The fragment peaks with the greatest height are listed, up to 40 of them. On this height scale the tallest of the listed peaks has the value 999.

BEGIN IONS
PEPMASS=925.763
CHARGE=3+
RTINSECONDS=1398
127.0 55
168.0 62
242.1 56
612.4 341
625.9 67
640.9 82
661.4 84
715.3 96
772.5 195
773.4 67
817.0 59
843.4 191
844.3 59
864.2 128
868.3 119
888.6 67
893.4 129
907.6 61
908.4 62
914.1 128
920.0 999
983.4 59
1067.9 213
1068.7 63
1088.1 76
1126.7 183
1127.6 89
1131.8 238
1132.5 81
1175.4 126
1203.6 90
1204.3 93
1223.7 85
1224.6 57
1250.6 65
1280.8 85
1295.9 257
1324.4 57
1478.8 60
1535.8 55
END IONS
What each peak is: 715.3 y7, 772.5 y8, 843.4 y9, 1126.7 y12, 1223.7 y13, 612.4 y13 2+, 1280.8 y14, 640.9 y14 2+, 888.6 y19 2+, 1088.1 y23 2+, 1131.8 y24 2+, 1175.4 y25 2+, 1203.6 y26 2+, 1295.9 y28 2+, 864.2 y28 3+, 1324.4 y29 2+, 983.4 b11-NH3, 1250.6 b14-NH3, 1478.8 b16-NH3, 1535.8 b17-NH3, 920.0 parent-H2O 3+, 773.4 y8 M+1, 844.3 y9 M+1, 1127.6 y12 M+1, 1224.6 y13 M+1
Sequence: QGPSGSSGERGPP(ox)GPMGPP(ox)GLAGPP(ox)GESGR - very weak

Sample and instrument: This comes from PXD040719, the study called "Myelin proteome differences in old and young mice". Species of origin: Mus musculus. The sample: strain: C57BL/6J; material: sciatic nerve myelin fraction (pooled nerves); extract: myelin isolated by sucrose gradient ultracentrifugation. Digested with trypsin. Mass spectrometer: Orbitrap Fusion Lumos. Fragmentation method: HCD. Fragments were measured at unit resolution, so match them within 0.5 m/z.